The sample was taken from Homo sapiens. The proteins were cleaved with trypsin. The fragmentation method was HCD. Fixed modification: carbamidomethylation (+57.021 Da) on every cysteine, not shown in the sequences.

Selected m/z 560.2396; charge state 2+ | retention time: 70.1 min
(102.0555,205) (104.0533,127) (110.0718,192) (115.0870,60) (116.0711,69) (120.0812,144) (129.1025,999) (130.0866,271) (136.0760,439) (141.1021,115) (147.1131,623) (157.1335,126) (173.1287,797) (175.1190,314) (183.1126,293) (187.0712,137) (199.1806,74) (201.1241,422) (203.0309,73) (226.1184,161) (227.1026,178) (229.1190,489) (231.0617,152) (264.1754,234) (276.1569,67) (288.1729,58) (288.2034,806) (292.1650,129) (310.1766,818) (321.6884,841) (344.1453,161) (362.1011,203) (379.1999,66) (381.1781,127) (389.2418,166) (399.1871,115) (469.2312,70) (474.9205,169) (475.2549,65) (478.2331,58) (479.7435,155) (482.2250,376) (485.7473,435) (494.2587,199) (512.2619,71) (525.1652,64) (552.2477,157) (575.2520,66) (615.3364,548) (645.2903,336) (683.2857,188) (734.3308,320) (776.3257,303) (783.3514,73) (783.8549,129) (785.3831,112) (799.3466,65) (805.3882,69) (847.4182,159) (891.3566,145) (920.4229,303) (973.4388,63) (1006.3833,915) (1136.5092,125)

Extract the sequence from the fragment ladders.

The precursor's neutral mass is 1118.465 Da, given m/z 560.2396 and charge 2+.

We read the y series from the C-terminus, starting from water plus a proton (19.018):
y1 147.1131: +128.0953 = K
y2 310.1766: +163.0635 = Y
y4 482.2250: +172.0484 = perhaps D + G (order unknown)
y5 645.2903: +163.0653 = Y
y6 776.3257: +131.0354 = M
y7 891.3566: +115.0309 = D
y8 1006.3833: +115.0267 = perhaps D
The last y ion falls 113.09 short of MH+, which corresponds to L/I

Series: b; read from: N-terminus; start: a proton (1.007):
b2 229.1190: +228.1117 = perhaps D + L/I, or E + V, or M + P (order unknown)
b3 344.1453: +115.0263 = D

Putting the steps together: L(115.0267 Da)DMY(172.0484 Da)YK. This is not a full sequence. Read L as L or I.

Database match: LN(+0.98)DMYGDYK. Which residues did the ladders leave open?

115.0267 Da is N(+0.98), whose residues add up to 115.027.
172.0484 Da is GD, whose residues add up to 172.048.
Total: 1118.459 Da calculated, 1118.465 Da from the precursor.

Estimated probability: 99%
Explained peaks:
* 129.1025 = y1-H2O
* 1006.3833 = y8
* 310.1766 = y2
* 147.1131 = y1
* 229.1190 = b2
* 136.0760 = imm(Y)
* 201.1241 = a2
* 482.2250 = y4
* 645.2903 = y5
* 776.3257 = y6
* 130.0866 = y1-NH3
* 362.1011 = internal N(+0.98)DM
* 344.1453 = b3
* 891.3566 = y7
* 292.1650 = y2-H2O
* 104.0533 = imm(M)
* 525.1652 = internal N(+0.98)DMY